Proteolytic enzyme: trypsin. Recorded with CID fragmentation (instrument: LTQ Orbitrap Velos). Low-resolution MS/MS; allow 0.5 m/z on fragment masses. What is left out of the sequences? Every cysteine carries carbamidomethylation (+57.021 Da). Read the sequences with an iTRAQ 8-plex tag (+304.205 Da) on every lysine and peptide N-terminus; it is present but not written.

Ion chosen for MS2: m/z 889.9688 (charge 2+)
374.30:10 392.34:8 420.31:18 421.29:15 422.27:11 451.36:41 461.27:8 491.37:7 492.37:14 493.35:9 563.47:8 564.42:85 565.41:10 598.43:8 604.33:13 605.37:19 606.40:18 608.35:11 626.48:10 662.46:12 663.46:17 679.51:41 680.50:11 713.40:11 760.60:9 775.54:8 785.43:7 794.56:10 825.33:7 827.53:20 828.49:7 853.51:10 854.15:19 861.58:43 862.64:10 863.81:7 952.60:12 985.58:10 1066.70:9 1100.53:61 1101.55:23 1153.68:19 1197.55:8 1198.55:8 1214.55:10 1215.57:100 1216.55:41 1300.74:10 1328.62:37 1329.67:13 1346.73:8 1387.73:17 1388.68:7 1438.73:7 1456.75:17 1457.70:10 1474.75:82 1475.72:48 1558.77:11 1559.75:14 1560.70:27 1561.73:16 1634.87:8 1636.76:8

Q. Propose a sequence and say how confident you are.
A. SSFSNSADDIK (0.99)

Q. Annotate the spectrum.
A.
mz,ion
392.34,b1
451.36,y1 or a2
461.27,b2-H2O
564.42,y2
565.41,y2 13C
598.43,a3
608.35,b3-H2O
626.48,b3
662.46,y3-NH3
679.51,y3
680.50,y3 13C
713.40,b4
794.56,y4
827.53,b5
828.49,b5 13C
952.60,y6
985.58,b7
1066.70,y7
1100.53,b8
1101.55,b8 13C
1153.68,y8
1197.55,b9-H2O
1198.55,b9-NH3
1215.57,b9
1216.55,b9 13C
1300.74,y9
1328.62,b10
1329.67,b10 13C
1387.73,y10
1388.68,y10 13C

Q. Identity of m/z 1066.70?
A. You are looking at y7 at m/z 1066.70, which corresponds to the last 7 residues (NSADDIK), charge 1+.